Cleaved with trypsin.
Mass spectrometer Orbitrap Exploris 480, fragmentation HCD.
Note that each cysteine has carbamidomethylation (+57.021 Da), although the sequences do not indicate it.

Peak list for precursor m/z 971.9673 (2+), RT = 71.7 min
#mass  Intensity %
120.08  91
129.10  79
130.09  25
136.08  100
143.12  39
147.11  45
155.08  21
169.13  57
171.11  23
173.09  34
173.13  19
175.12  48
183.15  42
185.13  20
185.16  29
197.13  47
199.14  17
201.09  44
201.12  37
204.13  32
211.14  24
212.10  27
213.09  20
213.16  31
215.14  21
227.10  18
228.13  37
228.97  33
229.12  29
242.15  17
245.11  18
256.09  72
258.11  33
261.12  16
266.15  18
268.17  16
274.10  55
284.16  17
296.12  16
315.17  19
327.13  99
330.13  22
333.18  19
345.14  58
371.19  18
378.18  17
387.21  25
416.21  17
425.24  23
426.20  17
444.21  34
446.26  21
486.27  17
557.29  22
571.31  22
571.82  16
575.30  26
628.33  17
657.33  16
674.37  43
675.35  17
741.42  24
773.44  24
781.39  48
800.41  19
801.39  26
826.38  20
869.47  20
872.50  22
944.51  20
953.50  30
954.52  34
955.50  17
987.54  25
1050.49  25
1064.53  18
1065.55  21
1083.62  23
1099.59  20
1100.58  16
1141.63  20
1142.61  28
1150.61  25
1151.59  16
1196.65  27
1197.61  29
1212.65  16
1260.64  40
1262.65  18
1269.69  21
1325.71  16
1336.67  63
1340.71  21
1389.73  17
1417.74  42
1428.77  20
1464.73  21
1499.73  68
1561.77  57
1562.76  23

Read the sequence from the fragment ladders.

Precursor at m/z 971.9673 and 2+, hence neutral mass 1941.920 Da.

From the C-terminus, the y series, with water plus one proton (19.018) as its origin:
y1 147.11: +128.09 = K
y2 204.13: +57.02 = G
y3 333.18: +129.05 = E
y4 446.26: +113.08 = L/I
y5 575.30: +129.04 = E
y6 674.37: +99.07 = V
y7 773.44: +99.07 = V
y9 987.54: +214.10 = a mass that would fit D + V
y10 1150.61: +163.07 = Y
y(n) 1336.67: +186.06 = a mass that would fit W, or A + D, or E + G
y(n) 1499.73: +163.06 = Y
MH+ - last y ion: 443.20 = a gap, not read here

We read the b series from the N-terminus, starting from a proton (1.007):
b(n) 274.10: +273.09 = a mass that would fit S + W
b(n) 345.14: +71.04 = A
b(n) 444.21: +99.07 = V

These singly charged ions give only part of the sequence: [273.09 Da]AVY[186.06 Da]Y[214.10 Da]VVELEGK. L is written for L/I.

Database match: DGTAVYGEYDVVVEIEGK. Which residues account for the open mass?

273.09: DGT, 273.096 by calculation
186.06: GE, 186.064 by calculation
214.10: DV, 214.095 by calculation
The peptide's calculated mass is 1941.921 Da.

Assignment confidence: 99%
Marked peaks:
ion	m/z
y1	147.11
y2	204.13
y3	333.18
y4	446.26
y5	575.30
y6	674.37
y7	773.44
y9	987.54
y10	1150.61
y12	1336.67
y13	1499.73
b3	274.10
b4	345.14
b5	444.21
y1-H2O	129.10
y1-NH3	130.09
y3-H2O	315.17
y5-H2O	557.29
b3-H2O	256.09
b4-H2O	327.13
b5-H2O	426.20
imm. Y	136.08